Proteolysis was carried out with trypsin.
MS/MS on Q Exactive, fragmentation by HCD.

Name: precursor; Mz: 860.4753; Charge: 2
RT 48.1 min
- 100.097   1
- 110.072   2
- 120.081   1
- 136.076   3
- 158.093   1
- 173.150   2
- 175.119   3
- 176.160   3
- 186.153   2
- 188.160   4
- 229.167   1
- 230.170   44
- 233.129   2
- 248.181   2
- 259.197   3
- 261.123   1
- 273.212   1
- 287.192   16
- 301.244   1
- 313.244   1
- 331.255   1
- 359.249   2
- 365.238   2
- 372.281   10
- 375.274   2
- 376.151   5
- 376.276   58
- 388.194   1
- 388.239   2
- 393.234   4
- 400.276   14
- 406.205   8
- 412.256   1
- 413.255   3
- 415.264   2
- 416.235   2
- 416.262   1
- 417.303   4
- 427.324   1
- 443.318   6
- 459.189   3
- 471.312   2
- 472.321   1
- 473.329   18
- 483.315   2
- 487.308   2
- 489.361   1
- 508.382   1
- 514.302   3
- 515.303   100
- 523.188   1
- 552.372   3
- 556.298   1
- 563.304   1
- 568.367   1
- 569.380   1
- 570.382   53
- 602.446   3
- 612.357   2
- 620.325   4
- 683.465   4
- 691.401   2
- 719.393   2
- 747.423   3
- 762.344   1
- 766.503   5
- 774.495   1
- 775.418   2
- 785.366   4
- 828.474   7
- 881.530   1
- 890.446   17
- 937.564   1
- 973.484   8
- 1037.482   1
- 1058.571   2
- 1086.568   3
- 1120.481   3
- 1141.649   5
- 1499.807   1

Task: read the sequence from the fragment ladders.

The precursor has m/z 860.4753 and charge 2+, which gives a neutral mass of 1718.936 Da.

The y-ion series, read from the C-terminus, with a start of 19.018 (water plus a proton):
y1 376.276: +357.258 = K(+229.16)
y2 473.329: +97.053 = P
y3 570.382: +97.053 = P
y4 683.465: +113.083 = L/I
Difference between MH+ and the last y ion: 1036.48 = residues left unassigned

Here is the b series, read from the N-terminus and starting from a proton (1.007):
b1 287.192: +286.185 = G with the terminal +229.16
b2 400.276: +113.084 = L/I
b3 515.303: +115.027 = D
b4 612.357: +97.054 = P
b5 775.418: +163.061 = Y
b6 890.446: +115.028 = maybe D
b7 1037.482: +147.036 = M(+15.99)

Combined: (+229.16)-GLDPY<115.028>M(+15.99)LPPK(+229.16). These steps give only the mass of each gap. L = Leu or Ile.

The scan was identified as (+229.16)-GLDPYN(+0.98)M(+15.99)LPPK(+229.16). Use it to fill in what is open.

N(+0.98) accounts for the 115.028 gap (calc. 115.027).
The whole peptide comes to 1718.932 Da, against 1718.936 measured.

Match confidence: 0.99
Fragment assignments:
136.08,Y immonium
230.17,whole tag
233.13,int. PY-CO
259.20,a1
261.12,int. PY
287.19,b1
359.25,y1-NH3
372.28,a2
376.15,int. DPY
376.28,y1
400.28,b2
473.33,y2
487.31,a3
515.30,b3
523.19,int. PYN(+0.98)M(+15.99)
552.37,y3-H2O
570.38,y3
612.36,b4
683.47,y4
747.42,a5
766.50,y5-CH4SO
775.42,b5
828.47,precursor-CH4SO++
881.53,y6-CH4SO
890.45,b6
973.48,b7-CH4SO
1037.48,b7
1086.57,b8-CH4SO
1141.65,y8-CH4SO